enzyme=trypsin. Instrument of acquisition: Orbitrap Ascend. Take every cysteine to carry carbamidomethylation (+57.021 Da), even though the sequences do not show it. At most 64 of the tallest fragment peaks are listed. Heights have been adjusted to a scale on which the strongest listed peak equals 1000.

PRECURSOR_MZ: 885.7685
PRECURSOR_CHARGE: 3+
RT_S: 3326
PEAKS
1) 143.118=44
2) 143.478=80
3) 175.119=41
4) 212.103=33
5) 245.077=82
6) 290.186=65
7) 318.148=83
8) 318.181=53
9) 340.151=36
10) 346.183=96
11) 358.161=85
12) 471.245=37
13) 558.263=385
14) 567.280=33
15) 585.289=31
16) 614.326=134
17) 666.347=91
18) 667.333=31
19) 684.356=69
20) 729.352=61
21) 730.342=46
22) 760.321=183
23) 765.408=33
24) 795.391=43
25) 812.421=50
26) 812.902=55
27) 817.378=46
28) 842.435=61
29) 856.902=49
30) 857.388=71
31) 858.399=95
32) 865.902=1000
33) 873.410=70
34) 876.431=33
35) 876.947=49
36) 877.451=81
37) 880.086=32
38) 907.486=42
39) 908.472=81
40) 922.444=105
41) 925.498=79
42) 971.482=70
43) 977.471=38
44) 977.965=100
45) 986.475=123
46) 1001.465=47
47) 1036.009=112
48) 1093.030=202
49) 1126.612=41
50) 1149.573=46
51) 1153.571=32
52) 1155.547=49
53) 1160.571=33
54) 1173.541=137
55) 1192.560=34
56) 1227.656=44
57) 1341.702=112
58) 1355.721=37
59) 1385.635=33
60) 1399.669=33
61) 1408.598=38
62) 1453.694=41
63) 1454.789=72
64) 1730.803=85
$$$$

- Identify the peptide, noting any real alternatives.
  EDLLNVQIPPKYEDQISDPDGNR
Posterior probability: 99%

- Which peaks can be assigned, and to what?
  175.119 y1
346.183 y3
558.263 y5
760.321 y7
873.410 y8
1001.465 y9
1408.598 y12
817.378 y14++
1730.803 y15
865.902 y15++
922.444 y16++
986.475 y17++
1036.009 y18++
1093.030 y19++
1149.573 y20++
245.077 b2
358.161 b3
471.245 b4
585.289 b5
684.356 b6
812.421 b7
925.498 b8
856.902 y15-H2O++
857.388 y15-NH3++
977.471 y17-H2O++
977.965 y17-NH3++
340.151 b3-H2O
567.280 b5-H2O
666.347 b6-H2O
667.333 b6-NH3
795.391 b7-NH3
907.486 b8-H2O
908.472 b8-NH3
880.086 parent-NH3+++
730.342 int PPKYED

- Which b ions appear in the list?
  b2, b3, b4, b5, b6, b7 and b8.

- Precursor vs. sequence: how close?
  The calculated value is m/z 885.7681, and the resulting error is +0.5 ppm.